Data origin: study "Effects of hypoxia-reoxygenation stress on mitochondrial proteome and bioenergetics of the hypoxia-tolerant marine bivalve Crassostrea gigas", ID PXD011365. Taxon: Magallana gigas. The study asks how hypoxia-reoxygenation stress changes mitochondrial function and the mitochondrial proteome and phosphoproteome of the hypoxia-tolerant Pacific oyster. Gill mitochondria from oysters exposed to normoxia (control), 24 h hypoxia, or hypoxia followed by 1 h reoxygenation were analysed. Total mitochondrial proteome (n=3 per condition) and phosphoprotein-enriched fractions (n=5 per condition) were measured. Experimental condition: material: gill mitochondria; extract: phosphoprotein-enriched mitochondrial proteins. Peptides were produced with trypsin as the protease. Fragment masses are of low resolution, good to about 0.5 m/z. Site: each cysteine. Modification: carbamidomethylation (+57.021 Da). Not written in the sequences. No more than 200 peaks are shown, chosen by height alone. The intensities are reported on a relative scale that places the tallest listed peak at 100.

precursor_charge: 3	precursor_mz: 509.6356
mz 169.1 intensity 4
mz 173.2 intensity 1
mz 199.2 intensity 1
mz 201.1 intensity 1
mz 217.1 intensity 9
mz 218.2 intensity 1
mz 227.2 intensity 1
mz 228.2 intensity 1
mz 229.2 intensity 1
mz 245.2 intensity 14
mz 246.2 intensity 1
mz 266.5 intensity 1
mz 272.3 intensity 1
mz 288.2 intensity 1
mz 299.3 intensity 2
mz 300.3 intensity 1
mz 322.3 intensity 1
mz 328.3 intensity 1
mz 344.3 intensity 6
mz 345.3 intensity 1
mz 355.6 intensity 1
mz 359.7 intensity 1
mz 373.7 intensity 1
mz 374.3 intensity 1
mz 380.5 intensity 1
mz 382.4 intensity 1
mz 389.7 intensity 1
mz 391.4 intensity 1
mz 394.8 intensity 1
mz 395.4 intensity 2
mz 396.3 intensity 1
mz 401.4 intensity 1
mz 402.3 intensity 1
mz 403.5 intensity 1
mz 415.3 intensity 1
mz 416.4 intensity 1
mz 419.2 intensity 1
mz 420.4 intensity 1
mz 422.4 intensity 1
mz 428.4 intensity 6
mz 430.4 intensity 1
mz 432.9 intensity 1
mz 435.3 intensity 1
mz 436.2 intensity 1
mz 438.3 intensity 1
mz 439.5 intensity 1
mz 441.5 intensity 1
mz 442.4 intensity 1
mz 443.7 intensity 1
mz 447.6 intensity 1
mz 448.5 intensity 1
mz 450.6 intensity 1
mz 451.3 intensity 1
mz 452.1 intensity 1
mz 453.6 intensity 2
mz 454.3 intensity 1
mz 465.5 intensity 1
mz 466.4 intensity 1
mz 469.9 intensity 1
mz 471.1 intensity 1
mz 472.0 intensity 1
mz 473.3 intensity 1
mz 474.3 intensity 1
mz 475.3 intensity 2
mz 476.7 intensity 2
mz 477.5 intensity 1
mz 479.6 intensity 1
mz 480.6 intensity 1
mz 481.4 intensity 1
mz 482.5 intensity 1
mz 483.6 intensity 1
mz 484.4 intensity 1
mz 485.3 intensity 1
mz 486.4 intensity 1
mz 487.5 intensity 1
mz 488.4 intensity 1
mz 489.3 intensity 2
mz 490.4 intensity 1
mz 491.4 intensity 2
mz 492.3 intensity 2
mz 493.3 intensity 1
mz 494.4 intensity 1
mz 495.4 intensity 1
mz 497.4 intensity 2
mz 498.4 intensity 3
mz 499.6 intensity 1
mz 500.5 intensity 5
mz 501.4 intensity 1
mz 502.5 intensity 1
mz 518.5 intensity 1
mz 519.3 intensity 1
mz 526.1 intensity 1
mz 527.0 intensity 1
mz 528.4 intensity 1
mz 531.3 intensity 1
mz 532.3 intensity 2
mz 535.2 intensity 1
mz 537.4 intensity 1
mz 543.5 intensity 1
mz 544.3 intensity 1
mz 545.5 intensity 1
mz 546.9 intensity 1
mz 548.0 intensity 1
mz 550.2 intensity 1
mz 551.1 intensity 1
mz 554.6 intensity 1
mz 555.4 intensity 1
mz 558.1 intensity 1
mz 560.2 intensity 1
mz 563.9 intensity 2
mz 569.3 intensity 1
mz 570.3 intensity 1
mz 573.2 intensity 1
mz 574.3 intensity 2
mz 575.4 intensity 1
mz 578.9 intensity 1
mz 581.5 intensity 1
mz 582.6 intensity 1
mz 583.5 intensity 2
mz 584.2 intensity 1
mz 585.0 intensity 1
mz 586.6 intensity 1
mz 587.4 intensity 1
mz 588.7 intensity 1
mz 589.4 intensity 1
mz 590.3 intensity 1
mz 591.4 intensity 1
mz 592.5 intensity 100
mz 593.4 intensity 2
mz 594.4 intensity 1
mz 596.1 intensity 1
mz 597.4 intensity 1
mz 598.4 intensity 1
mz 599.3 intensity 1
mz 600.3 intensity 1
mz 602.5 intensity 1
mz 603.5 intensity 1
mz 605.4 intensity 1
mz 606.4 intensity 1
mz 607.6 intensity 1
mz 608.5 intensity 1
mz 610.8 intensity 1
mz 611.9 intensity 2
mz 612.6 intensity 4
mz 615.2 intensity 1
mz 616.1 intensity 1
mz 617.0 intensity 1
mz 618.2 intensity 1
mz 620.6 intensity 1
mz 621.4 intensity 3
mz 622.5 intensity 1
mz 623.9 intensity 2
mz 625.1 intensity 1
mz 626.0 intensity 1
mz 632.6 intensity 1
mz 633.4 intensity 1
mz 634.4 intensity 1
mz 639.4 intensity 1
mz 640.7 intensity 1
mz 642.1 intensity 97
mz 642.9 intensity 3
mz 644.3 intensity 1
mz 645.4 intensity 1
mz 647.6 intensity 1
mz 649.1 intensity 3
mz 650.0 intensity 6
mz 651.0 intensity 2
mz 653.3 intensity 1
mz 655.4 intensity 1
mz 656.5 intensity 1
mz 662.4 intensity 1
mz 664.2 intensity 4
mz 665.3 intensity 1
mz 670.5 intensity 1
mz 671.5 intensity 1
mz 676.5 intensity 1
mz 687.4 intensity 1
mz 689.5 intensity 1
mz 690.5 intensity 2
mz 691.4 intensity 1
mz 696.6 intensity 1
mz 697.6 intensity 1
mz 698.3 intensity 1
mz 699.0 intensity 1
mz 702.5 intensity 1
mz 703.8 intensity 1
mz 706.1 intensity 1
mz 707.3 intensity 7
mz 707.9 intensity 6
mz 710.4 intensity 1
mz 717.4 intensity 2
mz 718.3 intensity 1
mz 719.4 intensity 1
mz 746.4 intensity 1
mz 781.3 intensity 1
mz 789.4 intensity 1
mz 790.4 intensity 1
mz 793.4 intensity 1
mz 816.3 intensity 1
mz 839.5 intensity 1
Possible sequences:
1. IMVPIRDGLMIIR, probability 99%
Mods: none; Elemental formula: C68H123N19O16S2; Error: +0.9 ppm; Bonds covered: 3 of 12; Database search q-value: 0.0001; Precursor neutral mass: 1525.885 Da
Peak assignments: a2 217.1, b2 245.2, b3 344.3, y10(3+) 395.4, y11(3+) 428.4, b9-H2O(2+) 489.3, b9(2+) 498.4, y10-H2O(2+) 583.5, y10(2+) 592.5, y11(2+) 642.1